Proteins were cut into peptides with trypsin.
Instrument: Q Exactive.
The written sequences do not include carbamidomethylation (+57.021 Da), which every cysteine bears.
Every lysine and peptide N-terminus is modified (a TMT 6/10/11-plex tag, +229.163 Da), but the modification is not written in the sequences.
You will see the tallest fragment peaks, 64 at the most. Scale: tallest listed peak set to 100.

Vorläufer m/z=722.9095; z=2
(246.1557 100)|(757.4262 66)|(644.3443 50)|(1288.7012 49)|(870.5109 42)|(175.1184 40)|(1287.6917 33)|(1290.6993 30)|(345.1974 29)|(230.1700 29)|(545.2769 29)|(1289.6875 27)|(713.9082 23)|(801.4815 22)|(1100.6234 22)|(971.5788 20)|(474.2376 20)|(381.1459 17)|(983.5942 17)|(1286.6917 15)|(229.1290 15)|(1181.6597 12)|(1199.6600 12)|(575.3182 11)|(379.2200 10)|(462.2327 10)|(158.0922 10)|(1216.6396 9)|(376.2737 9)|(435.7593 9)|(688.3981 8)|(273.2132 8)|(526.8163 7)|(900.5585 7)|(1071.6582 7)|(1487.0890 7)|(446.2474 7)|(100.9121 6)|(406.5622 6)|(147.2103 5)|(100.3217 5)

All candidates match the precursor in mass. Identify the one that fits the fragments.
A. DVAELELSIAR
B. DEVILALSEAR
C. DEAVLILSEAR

The answer is C. Matched b and y ions: 9 for A, 11 for B and 17 for C.

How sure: 99%
Interpreted peaks: {"y(1)": 175.1184, "y(2)": 246.1557, "y(4)": 462.2327, "y(5)": 575.3182, "y(6)": 688.3981, "y(7)": 801.4815, "y(8)": 900.5585, "y(9)": 971.5788, "y(10)": 1100.6234, "b(1)": 345.1974, "b(2)": 474.2376, "b(3)": 545.2769, "b(4)": 644.3443, "b(5)": 757.4262, "b(6)": 870.5109, "b(7)": 983.5942, "b(9)": 1199.6600, "y(1)-17": 158.0922, "y(2)-17": 229.1290, "b(9)-18": 1181.6597, "a(2)": 446.2474, "prec-18(2+)": 713.9082, "intact tag": 230.1700}